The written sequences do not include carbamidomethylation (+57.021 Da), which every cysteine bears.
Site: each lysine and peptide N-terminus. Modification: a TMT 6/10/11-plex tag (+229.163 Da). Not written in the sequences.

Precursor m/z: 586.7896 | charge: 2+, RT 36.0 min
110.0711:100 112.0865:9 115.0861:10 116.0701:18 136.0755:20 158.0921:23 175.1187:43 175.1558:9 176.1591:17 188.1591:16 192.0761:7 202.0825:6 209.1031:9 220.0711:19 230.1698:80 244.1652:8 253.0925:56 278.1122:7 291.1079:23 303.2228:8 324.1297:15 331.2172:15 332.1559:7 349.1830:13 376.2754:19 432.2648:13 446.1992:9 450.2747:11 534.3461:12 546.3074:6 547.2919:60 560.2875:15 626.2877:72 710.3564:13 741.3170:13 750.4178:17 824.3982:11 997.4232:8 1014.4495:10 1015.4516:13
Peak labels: 175.1187 = y1, 349.1830 = y3, 626.2877 = y5, 741.3170 = y6, 331.2172 = b1, 432.2648 = b2, 547.2919 = b3, 710.3564 = b4, 824.3982 = b5, 158.0921 = y1-NH3, 332.1559 = y3-NH3, 446.1992 = y4-NH3, 303.2228 = a1, 112.0865 = immonium R-NH3, 136.0755 = immonium Y, 230.1698 = whole tag
Sequence: TTN(+0.98)YNSSR 0.99
Mods: deamidation on N3 | Formula: C45[13C]4H78N13[15N]O19 | Monoisotopic mass: 1171.5672 Da | Intensity explained: 49% | Bonds covered: 6 of 7 | Precursor neutral mass: 1171.565 Da | Order not shown by the fragments: none

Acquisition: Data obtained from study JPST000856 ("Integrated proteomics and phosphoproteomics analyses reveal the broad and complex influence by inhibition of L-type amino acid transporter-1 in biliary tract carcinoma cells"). Organism of origin: Homo sapiens. Conditions of this sample: strain: KKU-100; material: biliary tract cancer cells; extract: whole proteome. Digestion protease: trypsin. Instrument of acquisition: Q Exactive.